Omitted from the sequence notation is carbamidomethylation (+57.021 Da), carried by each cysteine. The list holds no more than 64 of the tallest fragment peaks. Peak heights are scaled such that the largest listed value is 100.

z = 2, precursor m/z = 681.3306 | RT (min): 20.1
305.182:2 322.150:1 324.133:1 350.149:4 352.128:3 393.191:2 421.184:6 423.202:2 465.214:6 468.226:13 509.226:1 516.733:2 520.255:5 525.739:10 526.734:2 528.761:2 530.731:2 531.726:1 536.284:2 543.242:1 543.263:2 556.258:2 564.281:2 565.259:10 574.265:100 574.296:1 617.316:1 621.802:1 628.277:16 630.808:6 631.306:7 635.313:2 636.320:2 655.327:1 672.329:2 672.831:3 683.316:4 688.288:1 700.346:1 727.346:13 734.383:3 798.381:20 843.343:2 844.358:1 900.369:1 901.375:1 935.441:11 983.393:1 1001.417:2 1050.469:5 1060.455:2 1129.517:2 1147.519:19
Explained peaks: 574.265 y10^2+, 798.381 y7, 1147.519 y10, 628.277 y5, 727.346 y6, 468.226 y8^2+, 935.441 y8, 565.259 y10-H2O^2+, 525.739 y9^2+, 631.306 y11^2+ isotope, 630.808 y11^2+, 465.214 y4, 421.184 int(PDHA), 520.255 int(PDHAV), 1050.469 y9, 683.316 int(PDHAVY), 350.149 int(PDH), 734.383 b7, 305.182 y3, 536.284 a5, 564.281 b5, 635.313 b6, 672.329 precursor-H2O^2+, 423.202 int(DHAV), 516.733 y9-H2O^2+, 1129.517 y10-H2O, 324.133 int(DHA), 621.802 y11-H2O^2+
Peptide: TLPDHAVYCGTK
Match confidence: 0.99
Next best: none in contention
Modified residues: only the fixed ones
Formula: C59H92N16O19S
Share of listed intensity explained: 87%
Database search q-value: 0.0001
Measured neutral mass: 1360.647 Da

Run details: Species sampled: Adineta vaga. The sample: material: whole animal soluble protein extract. Digest: trypsin. Instrument: timsTOF Pro.